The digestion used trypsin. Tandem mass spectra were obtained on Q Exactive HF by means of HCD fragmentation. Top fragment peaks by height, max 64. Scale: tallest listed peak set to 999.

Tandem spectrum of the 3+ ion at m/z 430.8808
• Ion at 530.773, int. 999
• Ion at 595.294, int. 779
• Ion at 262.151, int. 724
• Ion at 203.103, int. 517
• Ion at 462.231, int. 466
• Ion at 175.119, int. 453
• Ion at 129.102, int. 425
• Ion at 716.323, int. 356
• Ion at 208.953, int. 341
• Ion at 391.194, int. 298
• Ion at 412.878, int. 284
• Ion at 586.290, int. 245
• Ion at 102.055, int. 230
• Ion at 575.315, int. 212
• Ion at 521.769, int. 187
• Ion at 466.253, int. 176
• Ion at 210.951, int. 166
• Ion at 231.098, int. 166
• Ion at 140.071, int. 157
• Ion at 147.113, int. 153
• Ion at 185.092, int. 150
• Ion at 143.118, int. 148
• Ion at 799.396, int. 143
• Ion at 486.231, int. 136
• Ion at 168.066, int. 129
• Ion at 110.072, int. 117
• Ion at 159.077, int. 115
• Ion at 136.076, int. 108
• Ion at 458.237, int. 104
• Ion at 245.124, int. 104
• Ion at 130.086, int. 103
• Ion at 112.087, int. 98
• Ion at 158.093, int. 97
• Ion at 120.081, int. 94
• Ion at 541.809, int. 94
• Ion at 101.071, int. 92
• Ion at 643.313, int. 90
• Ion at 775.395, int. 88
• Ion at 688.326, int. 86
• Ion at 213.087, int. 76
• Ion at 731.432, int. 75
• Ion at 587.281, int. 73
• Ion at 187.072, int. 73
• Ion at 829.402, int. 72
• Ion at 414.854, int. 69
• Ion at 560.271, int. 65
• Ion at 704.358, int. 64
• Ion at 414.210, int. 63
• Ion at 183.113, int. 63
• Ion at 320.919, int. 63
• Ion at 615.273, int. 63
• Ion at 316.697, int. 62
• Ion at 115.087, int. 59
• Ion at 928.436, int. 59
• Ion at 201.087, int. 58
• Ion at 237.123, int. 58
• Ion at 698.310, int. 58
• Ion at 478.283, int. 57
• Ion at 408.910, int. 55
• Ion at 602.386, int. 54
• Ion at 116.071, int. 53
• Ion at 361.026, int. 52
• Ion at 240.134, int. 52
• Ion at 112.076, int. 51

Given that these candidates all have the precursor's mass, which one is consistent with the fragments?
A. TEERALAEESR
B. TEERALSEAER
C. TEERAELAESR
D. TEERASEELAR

Option: C; peptide: TEERAELAESR. Per candidate, the matched b and y ions number 10 for A, 8 for B, 14 for C and 8 for D.

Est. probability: 99%
Peaks accounted for: y1 175.119; y2 262.151; y3 391.194; y4 462.231; y5 575.315; y6 704.358; y7 775.395; y8 2+ 466.253; y9 2+ 530.773; y10 2+ 595.294; b2 231.098; b5 587.281; b6 716.323; b7 829.402; y1-NH3 158.093; y2-NH3 245.124; y9-H2O 2+ 521.769; y10-H2O 2+ 586.290; b2-H2O 213.087; b6-H2O 698.310; a2 203.103; a6 688.326; int AE 201.087; int EERA 486.231; immonium E 102.055; immonium R-NH3 112.087